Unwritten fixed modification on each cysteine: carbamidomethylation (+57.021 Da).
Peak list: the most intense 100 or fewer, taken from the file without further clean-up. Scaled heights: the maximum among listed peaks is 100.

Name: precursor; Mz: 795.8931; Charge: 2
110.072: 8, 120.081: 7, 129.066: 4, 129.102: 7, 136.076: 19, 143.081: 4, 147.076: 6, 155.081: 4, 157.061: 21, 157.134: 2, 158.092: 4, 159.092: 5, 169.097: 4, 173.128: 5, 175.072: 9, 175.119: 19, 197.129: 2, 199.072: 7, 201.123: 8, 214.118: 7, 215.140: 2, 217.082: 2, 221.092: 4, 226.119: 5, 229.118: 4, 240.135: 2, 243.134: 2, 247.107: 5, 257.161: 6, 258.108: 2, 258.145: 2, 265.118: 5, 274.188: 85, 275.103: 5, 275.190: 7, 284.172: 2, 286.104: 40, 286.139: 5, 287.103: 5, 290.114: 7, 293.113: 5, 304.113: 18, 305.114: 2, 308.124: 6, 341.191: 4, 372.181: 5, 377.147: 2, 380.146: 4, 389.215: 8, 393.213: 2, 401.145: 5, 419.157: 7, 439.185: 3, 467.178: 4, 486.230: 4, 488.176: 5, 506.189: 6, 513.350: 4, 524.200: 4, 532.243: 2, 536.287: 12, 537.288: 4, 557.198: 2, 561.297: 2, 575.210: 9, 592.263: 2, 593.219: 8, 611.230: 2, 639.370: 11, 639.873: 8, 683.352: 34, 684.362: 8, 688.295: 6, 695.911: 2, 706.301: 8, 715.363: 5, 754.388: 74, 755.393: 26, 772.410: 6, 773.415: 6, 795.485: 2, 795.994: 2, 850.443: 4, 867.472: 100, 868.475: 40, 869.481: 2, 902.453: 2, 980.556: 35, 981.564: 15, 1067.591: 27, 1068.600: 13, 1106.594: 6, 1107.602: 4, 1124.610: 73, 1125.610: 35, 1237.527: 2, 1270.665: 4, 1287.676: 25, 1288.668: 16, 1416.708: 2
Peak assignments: y_1 = 175.119 | y_2 = 274.188 | y_3 = 389.215 | y_4 = 536.287 | y_5 = 683.352 | y_6 = 754.388 | y_7 = 867.472 | y_8 = 980.556 | y_9 = 1067.591 | y_10 = 1124.610 | y_11 = 1287.676 | y_12 = 1416.708 | b_2 = 175.072 | b_3 = 304.113 | b_4 = 467.178 | b_5 = 524.200 | b_6 = 611.230 | y_1-NH3 = 158.092 | y_2-NH3 = 257.161 | y_7-NH3 = 850.443 | y_10-H2O = 1106.594 | b_2-H2O = 157.061 | b_3-H2O = 286.104 | b_5-H2O = 506.189 | b_6-H2O = 593.219 | b_7-H2O = 706.301 | a_2 = 147.076 | a_4 = 439.185 | internal SI-CO = 173.128 | internal SE-H2O = 199.072 | internal SI = 201.123 | internal SE = 217.082 | internal YG = 221.092 | internal GSI-H2O = 240.135 | internal GSI = 258.145 | internal EY-CO = 265.118 | internal EY-H2O = 275.103 | internal YGS-H2O = 290.114 | internal EY = 293.113 | internal YGS = 308.124 | internal SEY = 380.146 | immonium F = 120.081 | immonium Y = 136.076 | y_2 iso1 = 275.190 | b_3 iso1 = 305.114 | y_4 iso1 = 537.288 | y_6 iso1 = 755.393 | y_7 iso1 = 868.475 | y_7 iso2 = 869.481 | y_8 iso1 = 981.564 | y_9 iso1 = 1068.600 | y_10-H2O iso1 = 1107.602 | y_10 iso1 = 1125.610
Peptide call: SSEYGSIIAFFDVR
How sure: confident
Modifications: none; Molecular formula: C73H107N17O23; Precursor error: -0.6 ppm; Matched intensity: 80%; From protein: Nuclear pore complex protein Nup214 (NUP214, P35658); Position in protein: 113-126; Organism: Homo sapiens; Precursor neutral mass: 1589.772 Da; Order not fixed by the main ion series: none

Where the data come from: The sample was sourced from Homo sapiens. Fragmentation | HCD.